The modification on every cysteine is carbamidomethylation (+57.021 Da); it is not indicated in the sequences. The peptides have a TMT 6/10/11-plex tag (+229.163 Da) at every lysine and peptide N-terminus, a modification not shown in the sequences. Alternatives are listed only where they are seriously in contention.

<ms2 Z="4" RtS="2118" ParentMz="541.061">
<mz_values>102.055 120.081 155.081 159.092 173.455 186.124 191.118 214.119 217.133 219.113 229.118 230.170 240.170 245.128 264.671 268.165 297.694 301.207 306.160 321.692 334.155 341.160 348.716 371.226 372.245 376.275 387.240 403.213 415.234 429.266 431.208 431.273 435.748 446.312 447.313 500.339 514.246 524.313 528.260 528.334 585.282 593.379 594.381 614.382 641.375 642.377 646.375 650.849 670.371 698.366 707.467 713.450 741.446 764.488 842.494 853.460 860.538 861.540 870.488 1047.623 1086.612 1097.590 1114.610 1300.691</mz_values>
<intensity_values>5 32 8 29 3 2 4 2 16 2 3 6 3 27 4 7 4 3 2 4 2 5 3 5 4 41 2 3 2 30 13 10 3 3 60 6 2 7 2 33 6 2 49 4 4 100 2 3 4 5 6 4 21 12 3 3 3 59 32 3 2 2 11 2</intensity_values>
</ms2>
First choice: AAGVNVEPFWPGLFAK (99%)
Calculated monoisotopic mass: 2160.2137 Da
Annotation:
642.377: b5
447.313: y2
861.540: y6
594.381: y3
376.275: y1
528.334: b4
870.488: b7
120.081: immonium F
429.266: b3
159.092: immonium W
245.128: int. PF
741.446: b6
217.133: int. PF-CO
431.208: int. PFW
764.488: y5
1114.610: b9
431.273: y6^2
155.081: int. PG
268.165: int. PGL
524.313: y7^2
230.170: tag ion
707.467: y4
500.339: a4
585.282: int. PFWPG
102.055: immonium E
341.160: int. WPG
698.366: int. PFWPGL
297.694: y3^2
614.382: a5
713.450: a6
372.245: b2
191.118: int. FA-CO
1047.623: y7
853.460: b7-NH3
229.118: int. VE
301.207: b1
842.494: a7
334.155: int. FW
186.124: int. VN-CO
646.375: y9^2
1097.590: b9-NH3
219.113: int. FA
214.119: int. VN
1300.691: b10
306.160: int. FW-CO
1086.612: a9
528.260: int. PFWP
415.234: int. PGLF

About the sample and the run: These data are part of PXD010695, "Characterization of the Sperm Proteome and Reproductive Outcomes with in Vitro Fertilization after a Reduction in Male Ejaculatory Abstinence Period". Sample from Homo sapiens. Conditions of this sample: material: sperm from semen; clinical group: normal. Digest: trypsin. Spectra from Orbitrap Fusion, fragmentation method HCD.